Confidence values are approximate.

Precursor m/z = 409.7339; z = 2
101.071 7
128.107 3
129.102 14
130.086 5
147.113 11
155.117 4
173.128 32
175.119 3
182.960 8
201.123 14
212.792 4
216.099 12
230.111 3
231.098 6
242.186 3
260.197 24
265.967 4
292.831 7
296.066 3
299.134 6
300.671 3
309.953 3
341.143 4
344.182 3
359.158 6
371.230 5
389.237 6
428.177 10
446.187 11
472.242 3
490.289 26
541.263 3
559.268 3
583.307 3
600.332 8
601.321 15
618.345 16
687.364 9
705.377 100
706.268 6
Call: ISQTELK
Confidence in the match: confident, 99%
Modified residues: none
Elemental formula: C35H63N9O13
Monoisotopic mass: 817.4545 Da
Error: -1.6 ppm
Share of listed intensity explained: 85%
Cleavages seen: 6 of 6
Residues the ladder does not order: none
Peak identities:
| m/z | ion |
|---|---|
| 101.07 | imm. Q |
| 129.10 | y1-H2O |
| 130.09 | y1-NH3 |
| 147.11 | y1 |
| 173.13 | a2 |
| 201.12 | b2 |
| 216.10 | internal SQ |
| 230.11 | internal QT |
| 231.10 | internal TE |
| 242.19 | y2-H2O |
| 260.20 | y2 |
| 300.67 | y5-H2O 2+ |
| 341.14 | internal QTE-H2O |
| 344.18 | internal TEL |
| 359.16 | internal QTE |
| 371.23 | y3-H2O |
| 389.24 | y3 |
| 446.19 | internal SQTE |
| 472.24 | internal QTEL |
| 490.29 | y4 |
| 541.26 | b5-H2O |
| 559.27 | b5 |
| 600.33 | y5-H2O |
| 601.32 | y5-NH3 |
| 618.35 | y5 |
| 687.36 | y6-H2O |
| 705.38 | y6 |

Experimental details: enzyme=trypsin.